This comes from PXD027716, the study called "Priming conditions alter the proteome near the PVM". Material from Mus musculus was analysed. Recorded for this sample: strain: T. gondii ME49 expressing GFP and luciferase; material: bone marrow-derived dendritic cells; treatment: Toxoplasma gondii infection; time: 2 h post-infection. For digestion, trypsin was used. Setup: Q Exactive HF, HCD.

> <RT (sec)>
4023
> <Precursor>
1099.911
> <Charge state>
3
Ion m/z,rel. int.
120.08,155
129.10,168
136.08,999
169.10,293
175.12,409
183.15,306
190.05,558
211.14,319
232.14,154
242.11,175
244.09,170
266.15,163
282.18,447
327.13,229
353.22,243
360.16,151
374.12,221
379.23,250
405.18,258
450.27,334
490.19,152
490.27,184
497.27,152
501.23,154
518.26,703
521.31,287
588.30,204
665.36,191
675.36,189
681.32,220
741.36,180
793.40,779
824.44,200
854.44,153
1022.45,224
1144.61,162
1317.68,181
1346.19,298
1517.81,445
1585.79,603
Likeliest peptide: PAPLAAGSPVYLDLAYLPGGGAGHLDQNFFLR
Match probability: 0.90
Alternatives: -
Formula: C154H229N39O42
Calculated mass: 3296.6982 Da
Explained intensity: 59%
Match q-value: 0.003
From protein: Microtubule-associated protein 1S (Map1s, Q8C052)
Measured neutral mass: 3296.711 Da
Residues whose order the peaks leave open: P1-A2, G7-S8, P9-L17, P18-G21, A22-D26, Q27-L31
Annotated peaks: 120.08 (Imm-F), 136.08 (Imm-Y), 169.10 (b2), 175.12 (y1), 183.15 (int. PL-CO), 211.14 (int. PL), 242.11 (int. GSP), 244.09 (int. DQ), 266.15 (b3), 282.18 (int. APL), 353.22 (int. APLA), 379.23 (b4), 450.27 (b5), 497.27 (int. PLAAGS), 521.31 (b6), 588.30 (int. PVYLD), 665.36 (b8), 793.40 (y15++), 824.44 (y6), 1317.68 (y11), 1585.79 (y15)